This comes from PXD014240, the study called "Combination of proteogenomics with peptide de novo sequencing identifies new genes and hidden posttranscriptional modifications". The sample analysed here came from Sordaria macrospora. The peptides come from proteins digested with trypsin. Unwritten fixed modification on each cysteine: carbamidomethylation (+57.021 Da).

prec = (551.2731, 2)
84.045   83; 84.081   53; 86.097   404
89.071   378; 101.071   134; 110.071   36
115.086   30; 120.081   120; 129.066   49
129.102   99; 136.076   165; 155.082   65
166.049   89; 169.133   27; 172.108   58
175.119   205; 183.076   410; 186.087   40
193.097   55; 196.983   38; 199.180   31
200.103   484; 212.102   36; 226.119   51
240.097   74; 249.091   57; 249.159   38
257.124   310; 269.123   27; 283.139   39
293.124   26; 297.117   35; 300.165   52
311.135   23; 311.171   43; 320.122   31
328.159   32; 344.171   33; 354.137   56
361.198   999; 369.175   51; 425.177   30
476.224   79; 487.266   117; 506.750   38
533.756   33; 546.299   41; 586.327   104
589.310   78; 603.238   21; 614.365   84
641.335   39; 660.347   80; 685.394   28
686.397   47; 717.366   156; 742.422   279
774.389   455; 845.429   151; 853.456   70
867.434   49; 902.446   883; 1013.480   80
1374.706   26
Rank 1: AQGAGGALDWR - almost certain, 99%
Mods: none
Elemental formula: C47H72N16O15
Share of listed intensity explained: 67%
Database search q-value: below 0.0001
From protein: Eukaryotic translation initiation factor 3 subunit D (SMACR_00329, A0A8S9A703)
Position in protein: 443-453
Precursor neutral mass: 1100.532 Da
Fragment assignments: y2 361.198 | y9 902.446 | b2 200.103 | y7 774.389 | b2-NH3 183.076 | imm(L/I) 86.097 | b3 257.124 | y1 175.119 | y6 717.366 | y8 845.429 | imm(Q) 101.071 | imm(Q-NH3) 84.045 | y10-NH3 1013.480 | y5 660.347 | y3 476.224 | y4 589.310 | b3-NH3 240.097 | a2 172.108 | a4 300.165 | int. GA 129.066 | int. QG 186.087 | y10-H2O^2+ 506.750 | y2-NH3 344.171 | b4 328.159 | b6-NH3 425.177 | b4-NH3 311.135